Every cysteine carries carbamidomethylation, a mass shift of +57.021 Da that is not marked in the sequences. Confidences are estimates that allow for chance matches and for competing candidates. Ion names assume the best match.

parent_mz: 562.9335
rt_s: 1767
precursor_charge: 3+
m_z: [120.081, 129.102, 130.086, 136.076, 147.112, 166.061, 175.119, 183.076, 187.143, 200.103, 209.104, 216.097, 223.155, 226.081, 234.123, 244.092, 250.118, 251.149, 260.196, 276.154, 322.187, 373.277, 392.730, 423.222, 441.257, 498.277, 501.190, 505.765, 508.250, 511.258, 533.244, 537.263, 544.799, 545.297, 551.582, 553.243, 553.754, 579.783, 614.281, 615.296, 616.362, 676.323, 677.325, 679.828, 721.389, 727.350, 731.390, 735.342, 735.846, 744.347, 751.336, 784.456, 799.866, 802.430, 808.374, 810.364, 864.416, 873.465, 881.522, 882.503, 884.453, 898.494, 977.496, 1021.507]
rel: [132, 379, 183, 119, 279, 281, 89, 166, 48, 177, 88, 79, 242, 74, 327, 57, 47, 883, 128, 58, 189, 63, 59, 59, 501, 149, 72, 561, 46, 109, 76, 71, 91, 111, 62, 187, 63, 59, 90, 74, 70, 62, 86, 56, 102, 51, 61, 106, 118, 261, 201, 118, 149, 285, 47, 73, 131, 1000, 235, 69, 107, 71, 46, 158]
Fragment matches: {"y1": 147.112, "y2": 276.154, "y3": 423.222, "y4": 537.263, "y6": 721.389, "y7": 884.453, "y8": 1021.507, "y8++": 511.258, "y9++": 579.783, "y10++": 615.296, "y11++": 679.828, "y12++": 744.347, "y13++": 808.374, "b2": 200.103, "y1-H2O": 129.102, "y1-NH3": 130.086, "y12-H2O++": 735.342, "y13-NH3++": 799.866, "b2-NH3": 183.076, "F immonium": 120.081, "Y immonium": 136.076, "y12-H2O++ iso1": 735.846}
Candidate sequences: {"AQEEAHHYALNFEK": 0.99}
Modified residues: none; Chemical formula: C75H107N21O24; Monoisotopic mass: 1685.7798 Da; Intensity explained: 29%; Backbone bonds with an ion: 12 of 13; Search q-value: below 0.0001; Precursor neutral mass: 1685.779 Da
Probable second peptide in the scan: LHAADQDILK, charge 2, m/z 562.31; its peaks: b2 251.149, y2 260.196, b3 322.187, y3 373.277, b5 508.250, y5 616.362, y6 731.390, b7 751.336, y7 802.430, b8 864.416, y8 873.465, b9 977.496

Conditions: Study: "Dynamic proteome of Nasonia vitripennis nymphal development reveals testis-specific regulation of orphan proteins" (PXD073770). This one is from Nasonia vitripennis. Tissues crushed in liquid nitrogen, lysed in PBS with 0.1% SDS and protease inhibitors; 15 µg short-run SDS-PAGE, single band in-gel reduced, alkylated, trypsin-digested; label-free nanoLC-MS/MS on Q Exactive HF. The proteins were cleaved with trypsin. The data come from Q Exactive HF.